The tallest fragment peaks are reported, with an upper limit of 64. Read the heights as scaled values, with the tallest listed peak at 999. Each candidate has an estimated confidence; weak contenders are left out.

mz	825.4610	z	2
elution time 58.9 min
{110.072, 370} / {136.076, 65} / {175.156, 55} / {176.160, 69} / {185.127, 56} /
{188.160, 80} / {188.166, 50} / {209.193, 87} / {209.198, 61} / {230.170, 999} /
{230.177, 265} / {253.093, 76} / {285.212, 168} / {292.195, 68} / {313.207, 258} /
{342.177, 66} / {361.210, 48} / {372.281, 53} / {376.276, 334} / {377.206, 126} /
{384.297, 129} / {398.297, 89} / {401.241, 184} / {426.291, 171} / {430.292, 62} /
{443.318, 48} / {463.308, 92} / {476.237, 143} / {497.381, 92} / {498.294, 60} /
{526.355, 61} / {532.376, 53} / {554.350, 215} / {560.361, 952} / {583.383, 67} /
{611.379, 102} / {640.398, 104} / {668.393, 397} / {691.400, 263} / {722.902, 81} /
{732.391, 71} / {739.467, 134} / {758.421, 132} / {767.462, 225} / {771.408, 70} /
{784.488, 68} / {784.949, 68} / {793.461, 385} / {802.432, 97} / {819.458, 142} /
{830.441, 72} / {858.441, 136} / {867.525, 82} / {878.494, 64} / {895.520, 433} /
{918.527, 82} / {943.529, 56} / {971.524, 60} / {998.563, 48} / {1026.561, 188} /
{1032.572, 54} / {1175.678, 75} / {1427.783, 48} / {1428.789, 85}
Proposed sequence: [TMT6plex]-M[Oxidation]LQNVQMPSK[TMT6plex] 0.99
Chemical formula: C65[13C]8H126N16[15N]2O20S2
Precursor mass error: +1.7 ppm
Source protein: Dipeptidyl peptidase 4 (DPP4, P27487)
Residues: 503-512
Species: Homo sapiens
Residues whose order the peaks leave open: L2-Q3
Ion assignments:
230.17 → cleaved tag
342.18 → internal QNV
376.28 → y1
377.21 → b1
426.29 → b2-CH4SO
463.31 → y2
554.35 → b3-CH4SO
560.36 → y3
668.39 → b4-CH4SO
691.40 → y4
732.39 → b4
767.46 → b5-CH4SO
793.46 → parent-CH4SO^2
802.43 → y5-NH3
819.46 → y5
895.52 → b6-CH4SO
918.53 → y6
1026.56 → b7-CH4SO
1032.57 → y7

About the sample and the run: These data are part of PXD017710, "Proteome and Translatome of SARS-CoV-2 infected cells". The biological source of the sample is Homo sapiens. Sample details: run type: fraction series; material: cells; fraction: 7. Proteins were cut into peptides with trypsin. Spectra were recorded on Q Exactive HF using HCD fragmentation.